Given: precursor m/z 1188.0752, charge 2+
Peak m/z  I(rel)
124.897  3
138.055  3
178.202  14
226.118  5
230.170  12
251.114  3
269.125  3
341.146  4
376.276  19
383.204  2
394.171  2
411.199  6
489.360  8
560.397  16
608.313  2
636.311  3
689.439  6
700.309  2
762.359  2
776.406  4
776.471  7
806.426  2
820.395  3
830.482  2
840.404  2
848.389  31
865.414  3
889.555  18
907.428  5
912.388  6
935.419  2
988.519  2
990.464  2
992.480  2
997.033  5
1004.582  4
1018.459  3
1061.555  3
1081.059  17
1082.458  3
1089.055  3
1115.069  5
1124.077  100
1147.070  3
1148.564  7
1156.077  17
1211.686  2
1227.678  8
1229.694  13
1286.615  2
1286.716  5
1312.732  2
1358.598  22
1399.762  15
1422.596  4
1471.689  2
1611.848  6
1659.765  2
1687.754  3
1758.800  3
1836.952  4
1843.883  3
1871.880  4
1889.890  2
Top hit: [Acetyl]-M[Oxidation]ERPQPDSM[Oxidation]PQDLSEALK[TMT6plex]
Reliability: 99%
Chemical formula: C96[13C]4H164N25[15N]O36S2
Precursor error: +0.5 ppm
Share of listed intensity explained: 44%
Bonds covered: 10 of 17
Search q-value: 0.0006
From protein: Heme oxygenase 1 (Hmox1, P14901)
Residues whose order the peaks leave open: M1-Q5, P6-D7, S8-M9, P10-Q11
Assigned peaks:
230.170  whole tag
341.146  internal-QPD
376.276  y1
383.204  internal-ERP
411.199  b3-CH4SO
489.360  y2
560.397  y3
636.311  b5-CH4SO
689.439  y4
700.309  b5
776.471  y5
848.389  b7-CH4SO
889.555  y6
912.388  b7
935.419  b8-CH4SO
1004.582  y7
1082.458  b9-CH4SO
1156.077  precursor-CH4SO++
1211.686  y9-H2O
1229.694  y9
1312.732  y10-CH4SO
1399.762  y11-CH4SO
1422.596  b12-CH4SO
1611.848  y13-CH4SO
1836.952  y15-CH4SO

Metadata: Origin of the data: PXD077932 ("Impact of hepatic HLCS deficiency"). The sample was obtained from Mus musculus. Conditions of this sample: run type: fraction series; material: liver; genotype: Hlcs floxed; time: 24 h fasted; tmt mix: eGFP-injected control and iCre-injected Hlcs liver knockout; fraction: 7. Proteolytic enzyme: trypsin. The instrument in this experiment was Orbitrap Fusion Lumos; ions were fragmented by HCD.